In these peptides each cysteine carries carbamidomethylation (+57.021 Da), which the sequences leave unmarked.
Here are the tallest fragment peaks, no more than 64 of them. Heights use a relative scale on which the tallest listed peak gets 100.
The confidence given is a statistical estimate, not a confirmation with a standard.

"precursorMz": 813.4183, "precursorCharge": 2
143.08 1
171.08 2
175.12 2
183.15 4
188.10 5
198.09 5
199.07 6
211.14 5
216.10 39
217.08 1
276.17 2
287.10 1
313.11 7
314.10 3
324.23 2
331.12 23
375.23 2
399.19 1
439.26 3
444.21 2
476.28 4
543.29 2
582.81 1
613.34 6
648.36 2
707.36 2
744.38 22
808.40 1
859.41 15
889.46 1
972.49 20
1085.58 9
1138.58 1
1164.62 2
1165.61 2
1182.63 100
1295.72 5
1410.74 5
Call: NTDLPLLDMHTVTR 99%
PTMs: none
Formula: C69H116N20O23S
Theoretical neutral mass: 1624.8243 Da
Precursor mass error: -1.4 ppm
Intensity explained: 97%
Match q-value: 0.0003
Measured neutral mass: 1624.822 Da
Stretches of unproven order: N1-T2
Assigned peaks: 175.12 -> y1; 183.15 -> int(LP-CO); 188.10 -> a2; 198.09 -> b2-H2O; 199.07 -> b2-NH3; 211.14 -> int(LP); 216.10 -> b2; 217.08 -> int(TD); 276.17 -> y2; 313.11 -> b3-H2O; 314.10 -> b3-NH3; 324.23 -> int(LPL); 331.12 -> b3; 375.23 -> y3; 439.26 -> int(DLPL); 444.21 -> b4; 476.28 -> y4; 543.29 -> y9++; 582.81 -> y10-H2O++; 613.34 -> y5; 648.36 -> y11++; 707.36 -> int(PLLDMH); 744.38 -> y6; 859.41 -> y7; 972.49 -> y8; 1085.58 -> y9; 1164.62 -> y10-H2O; 1165.61 -> y10-NH3; 1182.63 -> y10; 1295.72 -> y11; 1410.74 -> y12

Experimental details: Enzyme used for proteolysis: trypsin. Measured on Orbitrap Fusion Lumos.